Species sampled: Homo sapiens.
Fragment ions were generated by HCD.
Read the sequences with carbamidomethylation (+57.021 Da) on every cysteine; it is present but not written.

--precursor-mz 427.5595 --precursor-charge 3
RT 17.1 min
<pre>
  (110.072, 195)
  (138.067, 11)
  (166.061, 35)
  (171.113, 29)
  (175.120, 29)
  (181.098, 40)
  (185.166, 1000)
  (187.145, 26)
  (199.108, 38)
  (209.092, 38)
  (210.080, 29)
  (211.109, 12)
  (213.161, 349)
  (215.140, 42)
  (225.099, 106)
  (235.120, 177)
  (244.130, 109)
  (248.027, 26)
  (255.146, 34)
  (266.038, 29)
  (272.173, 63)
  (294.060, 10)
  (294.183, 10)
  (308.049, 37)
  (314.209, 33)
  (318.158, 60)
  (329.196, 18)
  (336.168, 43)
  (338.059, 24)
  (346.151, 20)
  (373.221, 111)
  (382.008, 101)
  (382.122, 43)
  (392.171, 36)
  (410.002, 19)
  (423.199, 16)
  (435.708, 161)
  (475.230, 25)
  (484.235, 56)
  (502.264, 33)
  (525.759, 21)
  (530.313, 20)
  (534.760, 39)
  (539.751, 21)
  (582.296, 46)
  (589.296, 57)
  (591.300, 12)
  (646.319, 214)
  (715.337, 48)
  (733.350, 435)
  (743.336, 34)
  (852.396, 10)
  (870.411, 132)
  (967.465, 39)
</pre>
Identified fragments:
y1: 175.120
y2: 272.173
y3: 373.221
y4: 502.264
y5: 589.296
y6: 646.319
y7: 733.350
y8: 870.411
y8^2+: 435.708
y9: 967.465
y9^2+: 484.235
y10^2+: 534.760
y11^2+: 591.300
b2: 213.161
b3: 314.209
y2-17: 255.146
y7-18: 715.337
y8-18: 852.396
y9-18^2+: 475.230
y10-18^2+: 525.759
y11-18^2+: 582.296
b5-18: 530.313
a2: 185.166
internal-TP-28: 171.113
internal-TP-18: 181.098
internal-LT-28: 187.145
internal-TP: 199.108
internal-LT: 215.140
internal-HS: 225.099
internal-PH: 235.120
internal-TPH-18: 318.158
internal-TPH: 336.168
internal-TPHS: 423.199
Imm-H: 110.072
Interpretation: VLTPHSGSETPR, probability 99%
Elemental formula: C54H89N17O19
Backbone bonds with an ion: 11 of 11
Species: Homo sapiens
Observed mass: 1279.657 Da
Order taken from the database: none